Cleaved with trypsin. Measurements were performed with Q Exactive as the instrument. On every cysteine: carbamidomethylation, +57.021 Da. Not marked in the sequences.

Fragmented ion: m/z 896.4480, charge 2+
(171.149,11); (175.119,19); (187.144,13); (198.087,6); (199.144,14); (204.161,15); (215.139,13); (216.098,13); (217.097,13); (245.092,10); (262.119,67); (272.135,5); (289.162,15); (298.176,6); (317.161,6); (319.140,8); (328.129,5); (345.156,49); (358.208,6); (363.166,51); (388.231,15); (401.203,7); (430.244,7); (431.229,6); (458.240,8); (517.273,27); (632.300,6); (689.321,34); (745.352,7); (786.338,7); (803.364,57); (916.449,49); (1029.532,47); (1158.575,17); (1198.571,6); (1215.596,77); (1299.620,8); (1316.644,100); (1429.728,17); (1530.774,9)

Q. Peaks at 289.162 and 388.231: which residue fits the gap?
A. The interval measures 99.069 and matches valine (V), residue mass 99.068.

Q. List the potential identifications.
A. FNTLTGELLNGDEVNR, 99%

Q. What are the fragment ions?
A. 175.119 = y1, 289.162 = y2, 388.231 = y3, 517.273 = y4, 632.300 = y5, 689.321 = y6, 803.364 = y7, 916.449 = y8, 1029.532 = y9, 1158.575 = y10, 1215.596 = y11, 1316.644 = y12, 1429.728 = y13, 1530.774 = y14, 262.119 = b2, 363.166 = b3, 272.135 = y2-NH3, 786.338 = y7-NH3, 1198.571 = y11-NH3, 1299.620 = y12-NH3, 245.092 = b2-NH3, 345.156 = b3-H2O, 458.240 = b4-H2O, 745.352 = b7-H2O, 187.144 = int(TL-CO), 198.087 = int(NT-H2O), 215.139 = int(TL), 216.098 = int(NT), 401.203 = int(LTGE)

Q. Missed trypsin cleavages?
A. Missed cleavages: none.

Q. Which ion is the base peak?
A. Peak at m/z 1316.644, assigned y12: the last 12 residues (TGELLNGDEVNR), charge 1+.